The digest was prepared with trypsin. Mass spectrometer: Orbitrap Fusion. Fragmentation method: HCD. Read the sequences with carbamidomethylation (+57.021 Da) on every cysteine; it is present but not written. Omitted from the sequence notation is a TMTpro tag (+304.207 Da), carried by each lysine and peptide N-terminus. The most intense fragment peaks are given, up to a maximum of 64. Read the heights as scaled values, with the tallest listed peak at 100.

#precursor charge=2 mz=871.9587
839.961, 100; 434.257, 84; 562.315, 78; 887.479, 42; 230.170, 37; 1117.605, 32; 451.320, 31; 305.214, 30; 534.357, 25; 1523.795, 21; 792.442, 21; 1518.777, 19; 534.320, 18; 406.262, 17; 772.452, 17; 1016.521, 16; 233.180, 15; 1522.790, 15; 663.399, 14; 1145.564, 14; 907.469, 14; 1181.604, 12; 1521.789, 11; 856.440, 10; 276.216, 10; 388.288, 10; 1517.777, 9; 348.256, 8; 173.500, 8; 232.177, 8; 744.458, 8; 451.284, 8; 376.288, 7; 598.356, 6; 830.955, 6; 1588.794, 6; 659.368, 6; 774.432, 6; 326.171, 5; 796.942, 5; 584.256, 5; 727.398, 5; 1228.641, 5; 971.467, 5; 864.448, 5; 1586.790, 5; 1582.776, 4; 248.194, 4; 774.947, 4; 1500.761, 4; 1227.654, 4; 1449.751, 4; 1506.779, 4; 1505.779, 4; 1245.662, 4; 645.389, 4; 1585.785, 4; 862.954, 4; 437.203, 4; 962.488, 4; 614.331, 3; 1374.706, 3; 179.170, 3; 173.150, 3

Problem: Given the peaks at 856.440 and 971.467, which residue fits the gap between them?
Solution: Measured gap 115.027 versus residue mass 115.027: a match to aspartate (D).

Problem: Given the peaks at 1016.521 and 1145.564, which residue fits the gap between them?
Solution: A difference of 129.043 is observed; it matches glutamate (E), residue mass 129.043.

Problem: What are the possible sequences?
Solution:
#1 EQPLDEEM(+15.99)K, probability 99%

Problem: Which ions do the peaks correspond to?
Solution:
tag ion	305.214
internal PLD	326.171
a1	406.262
b1	434.257
y1	451.320
a2	534.320
y2-CH4SO	534.357
b2	562.315
internal PLDEE	584.256
y2	598.356
b3	659.368
y3-CH4SO	663.399
y3	727.398
a4	744.458
b4	772.452
y4-CH4SO	792.442
p-CH4SO++	839.961
y4	856.440
p-H2O++	862.954
b5	887.479
y5-CH4SO	907.469
y5	971.467
b6	1016.521
y7-CH4SO	1117.605
b7	1145.564
y7	1181.604
y8-CH4SO	1245.662